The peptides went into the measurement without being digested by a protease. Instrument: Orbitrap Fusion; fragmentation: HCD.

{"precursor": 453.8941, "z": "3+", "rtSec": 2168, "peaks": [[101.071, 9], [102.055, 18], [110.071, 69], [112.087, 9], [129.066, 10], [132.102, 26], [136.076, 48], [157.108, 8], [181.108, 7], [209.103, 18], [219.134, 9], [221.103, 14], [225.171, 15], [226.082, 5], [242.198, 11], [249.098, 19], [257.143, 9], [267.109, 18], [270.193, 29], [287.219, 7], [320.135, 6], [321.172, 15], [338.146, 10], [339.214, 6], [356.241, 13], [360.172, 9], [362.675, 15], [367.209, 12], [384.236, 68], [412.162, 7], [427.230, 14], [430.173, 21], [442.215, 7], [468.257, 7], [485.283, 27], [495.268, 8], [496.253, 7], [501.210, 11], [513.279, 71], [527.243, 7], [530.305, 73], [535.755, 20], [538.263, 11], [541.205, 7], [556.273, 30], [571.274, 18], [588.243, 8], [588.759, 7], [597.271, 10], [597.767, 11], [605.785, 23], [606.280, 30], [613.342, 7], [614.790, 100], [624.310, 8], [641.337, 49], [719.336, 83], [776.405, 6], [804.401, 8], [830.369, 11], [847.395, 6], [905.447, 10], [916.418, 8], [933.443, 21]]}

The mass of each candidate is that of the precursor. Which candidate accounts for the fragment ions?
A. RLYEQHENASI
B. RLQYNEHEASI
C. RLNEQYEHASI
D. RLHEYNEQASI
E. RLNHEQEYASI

RLNEQYEHASI, labeled C. Matched b and y ions by option: 6 for A, 8 for B, 18 for C, 6 for D and 7 for E.

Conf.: almost certain
Assigned peaks:
101.071	imm. Q
102.055	imm. E
110.071	imm. H
112.087	imm. R-NH3
132.102	y1
136.076	imm. Y
181.108	int HA-CO
209.103	int HA
219.134	y2
242.198	a2
249.098	int EH-H2O
257.143	b4(2+)
267.109	int EH
270.193	b2
320.135	int EHA-H2O
321.172	b5(2+)
338.146	int EHA
356.241	a3
360.172	y6(2+)
367.209	b3-NH3
384.236	b3
412.162	int YEH-H2O
427.230	y4
430.173	int YEH
485.283	a4
495.268	b4-H2O
496.253	b4-NH3
501.210	int YEHA
513.279	b4
527.243	b8-NH3(2+)
535.755	b8(2+)
538.263	y5-H2O
556.273	y5
571.274	b9(2+)
605.785	b10-H2O(2+)
606.280	b10-NH3(2+)
613.342	a5
614.790	b10(2+)
624.310	b5-NH3
641.337	b5
719.336	y6
776.405	a6
804.401	b6
830.369	y7-NH3
847.395	y7
905.447	a7
916.418	b7-NH3
933.443	b7